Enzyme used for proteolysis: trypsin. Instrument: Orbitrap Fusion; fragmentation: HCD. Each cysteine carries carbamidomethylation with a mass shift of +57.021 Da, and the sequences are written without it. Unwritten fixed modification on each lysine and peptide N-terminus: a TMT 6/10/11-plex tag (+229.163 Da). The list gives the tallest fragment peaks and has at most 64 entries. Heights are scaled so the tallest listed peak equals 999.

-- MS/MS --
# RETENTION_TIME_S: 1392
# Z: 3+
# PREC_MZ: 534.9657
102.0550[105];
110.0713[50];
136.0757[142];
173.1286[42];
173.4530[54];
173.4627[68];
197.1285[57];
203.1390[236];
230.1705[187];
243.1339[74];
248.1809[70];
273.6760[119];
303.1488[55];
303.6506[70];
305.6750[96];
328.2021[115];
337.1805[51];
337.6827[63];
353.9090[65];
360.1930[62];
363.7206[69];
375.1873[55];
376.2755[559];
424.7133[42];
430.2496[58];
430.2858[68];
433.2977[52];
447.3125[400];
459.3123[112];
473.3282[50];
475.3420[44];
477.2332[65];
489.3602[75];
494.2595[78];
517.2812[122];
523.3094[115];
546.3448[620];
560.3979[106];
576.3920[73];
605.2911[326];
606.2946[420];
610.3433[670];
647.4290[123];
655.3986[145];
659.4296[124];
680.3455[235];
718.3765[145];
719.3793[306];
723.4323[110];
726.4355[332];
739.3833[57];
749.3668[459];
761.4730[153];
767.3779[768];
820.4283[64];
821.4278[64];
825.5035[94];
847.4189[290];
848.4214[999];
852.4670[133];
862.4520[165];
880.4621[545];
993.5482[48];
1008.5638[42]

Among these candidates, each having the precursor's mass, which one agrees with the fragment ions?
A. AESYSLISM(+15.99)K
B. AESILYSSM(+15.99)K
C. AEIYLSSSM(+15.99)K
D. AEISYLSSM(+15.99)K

The answer is A, AESYSLISM(+15.99)K. The counts of b and y ions that match are 11 for A, 7 for B, 6 for C and 6 for D.

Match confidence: confident
Peak assignments: immonium E (102.0550); immonium Y (136.0757); whole tag (230.1705); y3-CH4SO^2 (273.6760); y3^2 (305.6750); y1 (376.2755); b2 (430.2496); y2-CH4SO (459.3123); b3 (517.2812); y2 (523.3094); y3-CH4SO (546.3448); y3 (610.3433); y4-CH4SO (659.4296); b4 (680.3455); y4 (723.4323); a5 (739.3833); b5-H2O (749.3668); b5 (767.3779); a6 (852.4670); b6-H2O (862.4520); b6 (880.4621); b7 (993.5482)